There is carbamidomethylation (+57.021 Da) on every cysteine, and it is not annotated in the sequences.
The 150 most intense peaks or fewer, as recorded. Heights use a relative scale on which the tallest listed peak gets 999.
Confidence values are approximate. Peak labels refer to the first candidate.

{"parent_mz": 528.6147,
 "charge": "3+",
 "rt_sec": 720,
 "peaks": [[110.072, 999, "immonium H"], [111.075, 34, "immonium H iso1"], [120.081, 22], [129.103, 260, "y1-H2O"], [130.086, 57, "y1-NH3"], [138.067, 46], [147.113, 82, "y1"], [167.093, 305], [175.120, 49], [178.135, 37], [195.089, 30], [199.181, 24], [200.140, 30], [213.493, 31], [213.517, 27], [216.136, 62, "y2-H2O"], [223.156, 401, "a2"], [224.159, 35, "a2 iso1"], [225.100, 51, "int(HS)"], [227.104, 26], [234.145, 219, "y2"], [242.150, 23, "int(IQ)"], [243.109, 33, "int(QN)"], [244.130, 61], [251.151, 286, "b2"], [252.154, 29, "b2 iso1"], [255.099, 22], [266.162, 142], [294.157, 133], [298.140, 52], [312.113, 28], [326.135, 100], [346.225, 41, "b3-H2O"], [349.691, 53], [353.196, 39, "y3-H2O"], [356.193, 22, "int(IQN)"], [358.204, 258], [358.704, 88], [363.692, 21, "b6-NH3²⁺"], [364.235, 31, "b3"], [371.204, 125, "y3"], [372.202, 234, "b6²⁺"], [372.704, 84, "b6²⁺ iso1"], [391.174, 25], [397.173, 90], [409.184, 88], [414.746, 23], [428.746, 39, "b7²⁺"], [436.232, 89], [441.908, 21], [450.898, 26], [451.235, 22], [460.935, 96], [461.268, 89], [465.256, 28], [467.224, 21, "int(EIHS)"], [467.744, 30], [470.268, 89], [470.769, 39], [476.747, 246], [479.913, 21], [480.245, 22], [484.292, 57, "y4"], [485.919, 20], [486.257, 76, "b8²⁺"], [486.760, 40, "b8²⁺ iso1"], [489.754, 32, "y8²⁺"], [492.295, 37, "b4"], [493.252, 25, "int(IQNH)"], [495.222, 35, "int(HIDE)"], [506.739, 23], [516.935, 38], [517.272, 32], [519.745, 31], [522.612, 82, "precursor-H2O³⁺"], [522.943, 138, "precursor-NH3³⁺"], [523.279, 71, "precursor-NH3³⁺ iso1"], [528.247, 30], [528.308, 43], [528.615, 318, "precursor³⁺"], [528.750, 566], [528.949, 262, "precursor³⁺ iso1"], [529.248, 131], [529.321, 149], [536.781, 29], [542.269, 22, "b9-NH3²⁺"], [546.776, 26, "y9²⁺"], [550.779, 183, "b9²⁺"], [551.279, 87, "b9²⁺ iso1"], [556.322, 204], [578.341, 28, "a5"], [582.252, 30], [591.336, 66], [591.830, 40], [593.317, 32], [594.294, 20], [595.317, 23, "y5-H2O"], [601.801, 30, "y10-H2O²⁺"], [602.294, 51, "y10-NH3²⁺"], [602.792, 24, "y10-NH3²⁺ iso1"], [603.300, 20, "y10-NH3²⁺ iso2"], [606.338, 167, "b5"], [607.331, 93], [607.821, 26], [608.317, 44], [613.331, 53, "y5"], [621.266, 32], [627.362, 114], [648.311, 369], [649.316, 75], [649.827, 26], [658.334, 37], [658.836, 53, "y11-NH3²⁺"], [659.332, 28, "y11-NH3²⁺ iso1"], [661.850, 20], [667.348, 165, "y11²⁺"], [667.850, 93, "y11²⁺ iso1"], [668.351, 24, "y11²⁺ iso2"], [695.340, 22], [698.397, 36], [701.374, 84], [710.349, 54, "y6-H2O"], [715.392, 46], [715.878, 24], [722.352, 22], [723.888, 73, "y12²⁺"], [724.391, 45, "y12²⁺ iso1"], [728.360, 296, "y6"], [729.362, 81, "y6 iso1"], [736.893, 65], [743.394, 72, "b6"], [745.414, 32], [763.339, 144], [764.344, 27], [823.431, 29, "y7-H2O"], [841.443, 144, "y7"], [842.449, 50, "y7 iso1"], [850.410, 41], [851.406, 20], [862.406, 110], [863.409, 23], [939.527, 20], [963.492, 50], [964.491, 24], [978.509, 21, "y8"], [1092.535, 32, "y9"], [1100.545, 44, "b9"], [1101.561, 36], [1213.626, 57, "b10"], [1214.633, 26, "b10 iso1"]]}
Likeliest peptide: HIIQNHIDEIHSK (very high)
Modified residues: none; Elemental formula: C69H110N22O21; Precursor error: +0.4 ppm; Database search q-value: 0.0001; Protein match: Interferon-induced GTP-binding protein Mx isoform X1 (mxh, A0AB32TL74); Position in protein: 480-492; Protein's organism: Danio rerio

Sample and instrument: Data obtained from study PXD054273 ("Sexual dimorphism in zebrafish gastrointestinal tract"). organism=Danio rerio. Sample details: material: gastrointestinal tract. The digest was prepared with trypsin. MS instrument: Q Exactive HF | fragmentation: HCD.